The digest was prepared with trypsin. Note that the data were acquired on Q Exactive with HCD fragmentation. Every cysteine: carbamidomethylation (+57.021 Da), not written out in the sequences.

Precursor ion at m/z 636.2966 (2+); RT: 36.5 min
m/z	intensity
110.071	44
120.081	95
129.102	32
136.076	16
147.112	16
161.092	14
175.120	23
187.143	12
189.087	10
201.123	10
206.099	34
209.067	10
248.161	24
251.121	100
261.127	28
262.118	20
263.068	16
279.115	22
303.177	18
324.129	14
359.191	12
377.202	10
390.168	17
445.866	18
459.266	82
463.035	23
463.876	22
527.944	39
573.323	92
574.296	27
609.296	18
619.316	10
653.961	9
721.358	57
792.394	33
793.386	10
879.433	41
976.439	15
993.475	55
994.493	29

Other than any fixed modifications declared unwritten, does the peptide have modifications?
None to report.

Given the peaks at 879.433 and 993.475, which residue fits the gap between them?
With a residue mass of 114.043, asparagine (N) matches the gap of 114.042.

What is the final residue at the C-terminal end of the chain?
R, that is, arginine.

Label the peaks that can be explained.
y(1) +R (175.120) | y(3) +GA (303.177) | y(5) +GV (459.266) | y(6) +D (574.296) | y(7) +F (721.358) | y(8) +A (792.394) | y(9) +S (879.433) | y(10) +N (993.475) | b(2) +MF (279.115) | y(10)-NH3 (976.439) | a(2) (251.121) | internal FN (262.118) | imm. F (120.081)

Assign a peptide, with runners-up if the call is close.
MFNSAFDGVGAR
Probability: 99%

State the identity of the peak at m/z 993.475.
The signal at m/z 993.475 is annotated y(10): the last 10 residues (NSAFDGVGAR), charge 1+.

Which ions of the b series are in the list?
b2.

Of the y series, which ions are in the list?
y1, y3, y5, y6, y7, y8, y9 and y10.